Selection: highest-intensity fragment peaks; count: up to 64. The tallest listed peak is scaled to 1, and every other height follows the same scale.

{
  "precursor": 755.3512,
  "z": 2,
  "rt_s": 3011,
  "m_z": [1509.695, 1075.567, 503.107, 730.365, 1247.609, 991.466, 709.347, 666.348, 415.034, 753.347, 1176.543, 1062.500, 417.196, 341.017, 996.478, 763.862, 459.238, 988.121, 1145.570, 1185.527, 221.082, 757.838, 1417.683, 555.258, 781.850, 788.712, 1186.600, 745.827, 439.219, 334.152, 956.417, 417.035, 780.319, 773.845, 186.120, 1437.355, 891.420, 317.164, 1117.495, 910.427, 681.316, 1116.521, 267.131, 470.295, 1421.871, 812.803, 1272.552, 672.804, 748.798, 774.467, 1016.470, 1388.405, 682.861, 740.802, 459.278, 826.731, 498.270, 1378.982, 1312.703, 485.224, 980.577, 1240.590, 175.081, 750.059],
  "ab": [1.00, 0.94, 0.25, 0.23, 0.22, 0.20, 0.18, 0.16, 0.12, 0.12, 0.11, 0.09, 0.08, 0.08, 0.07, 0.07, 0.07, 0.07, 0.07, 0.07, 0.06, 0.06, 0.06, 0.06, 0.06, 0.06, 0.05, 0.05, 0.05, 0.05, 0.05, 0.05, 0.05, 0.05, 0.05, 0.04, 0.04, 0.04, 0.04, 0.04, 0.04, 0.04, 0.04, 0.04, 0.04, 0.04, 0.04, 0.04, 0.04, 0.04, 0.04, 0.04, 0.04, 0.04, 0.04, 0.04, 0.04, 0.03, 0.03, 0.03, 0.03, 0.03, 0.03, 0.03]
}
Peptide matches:
1) FWNAGQSC(+57.02)IAAER (prob. 0.90)
Modified residues: carbamidomethylation on C8 | Calculated monoisotopic mass: 1508.6830 Da | Error: +3.2 ppm | Matched intensity: 25% | Cleavages seen: 3 of 12
Marked peaks:
334.152,b2
672.804,y12-H2O 2+
991.466,y9
1062.500,y10
1117.495,b10-H2O
1176.543,y11
1509.695,precursor

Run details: Species of origin: Cuniculiplasma divulgatum. Recorded for this sample: strain: S5 (JCM 30642T); material: cells; medium: modified DSMZ medium 88. Proteins were subjected to digestion with trypsin.